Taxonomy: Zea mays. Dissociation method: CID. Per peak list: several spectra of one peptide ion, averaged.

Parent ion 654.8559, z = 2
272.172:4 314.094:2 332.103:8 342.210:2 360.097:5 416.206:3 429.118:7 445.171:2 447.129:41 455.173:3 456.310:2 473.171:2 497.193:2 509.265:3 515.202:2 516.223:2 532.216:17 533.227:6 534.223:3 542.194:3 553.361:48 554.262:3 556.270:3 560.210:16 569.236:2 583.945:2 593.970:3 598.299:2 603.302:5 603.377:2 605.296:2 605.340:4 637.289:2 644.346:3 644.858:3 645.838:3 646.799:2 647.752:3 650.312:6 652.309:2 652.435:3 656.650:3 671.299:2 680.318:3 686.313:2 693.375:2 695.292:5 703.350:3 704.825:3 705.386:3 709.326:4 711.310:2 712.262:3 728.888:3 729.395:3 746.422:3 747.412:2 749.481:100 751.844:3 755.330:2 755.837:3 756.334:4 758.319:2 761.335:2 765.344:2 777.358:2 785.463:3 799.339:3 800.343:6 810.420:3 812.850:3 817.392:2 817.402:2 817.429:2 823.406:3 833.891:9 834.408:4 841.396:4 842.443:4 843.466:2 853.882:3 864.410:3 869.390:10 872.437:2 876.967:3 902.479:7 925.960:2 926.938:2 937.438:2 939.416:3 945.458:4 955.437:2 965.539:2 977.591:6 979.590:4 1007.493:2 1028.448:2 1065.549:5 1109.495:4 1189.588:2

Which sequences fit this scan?
SDEDIPVPPLVK 99%

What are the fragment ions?
749.48	y7
553.36	y5
447.13	b4
532.22	a5
560.21	b5
332.10	b3
429.12	b4-H2O
977.59	y9
533.23	a5 M+1
360.10	internal-DED
756.33	b7
542.19	b5-H2O
645.84	parent-H2O++
534.22	a5 M+2
652.44	y6
603.38	internal-PVPPLV
314.09	b3-H2O
456.31	y4

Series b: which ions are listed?
b3, b4, b5 and b7.

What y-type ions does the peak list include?
y4, y5, y6, y7 and y9.

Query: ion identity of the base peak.
The signal at m/z 749.481 corresponds to y7, namely the last 7 residues (PVPPLVK), charge 1+.

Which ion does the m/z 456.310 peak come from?
m/z 456.310, ion y4, the last 4 residues (PLVK), charge 1+.